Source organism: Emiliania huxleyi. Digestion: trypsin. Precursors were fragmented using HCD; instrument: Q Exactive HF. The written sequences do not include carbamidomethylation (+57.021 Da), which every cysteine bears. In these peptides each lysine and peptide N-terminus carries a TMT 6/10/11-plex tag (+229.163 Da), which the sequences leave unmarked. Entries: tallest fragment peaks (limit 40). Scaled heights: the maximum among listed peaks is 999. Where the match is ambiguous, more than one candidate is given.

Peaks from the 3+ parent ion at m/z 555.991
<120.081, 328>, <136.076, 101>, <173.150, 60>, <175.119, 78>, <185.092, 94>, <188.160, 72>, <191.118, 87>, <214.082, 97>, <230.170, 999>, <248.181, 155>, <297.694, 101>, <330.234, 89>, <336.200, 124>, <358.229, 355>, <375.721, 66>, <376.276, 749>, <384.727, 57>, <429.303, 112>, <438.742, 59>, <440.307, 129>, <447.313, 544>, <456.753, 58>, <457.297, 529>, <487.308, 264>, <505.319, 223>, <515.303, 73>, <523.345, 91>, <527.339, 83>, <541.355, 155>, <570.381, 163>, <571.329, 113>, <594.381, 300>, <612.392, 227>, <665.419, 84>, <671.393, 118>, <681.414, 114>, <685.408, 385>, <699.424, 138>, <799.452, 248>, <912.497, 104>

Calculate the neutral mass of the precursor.
Result 1664.951 Da; calc: (m/z − 1.00728) × 3.

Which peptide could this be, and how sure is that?
PITASSGSAAFAK
How sure: 99%

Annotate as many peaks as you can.
y1 = 376.28, y2 = 447.31, y3 = 594.38, y3(2+) = 297.69, y4 = 665.42, b2 = 440.31, b3 = 541.36, b4 = 612.39, b5 = 699.42, y2-H2O = 429.30, b3-H2O = 523.35, b5-H2O = 681.41, b8-H2O = 912.50, immonium F = 120.08, intact tag = 230.17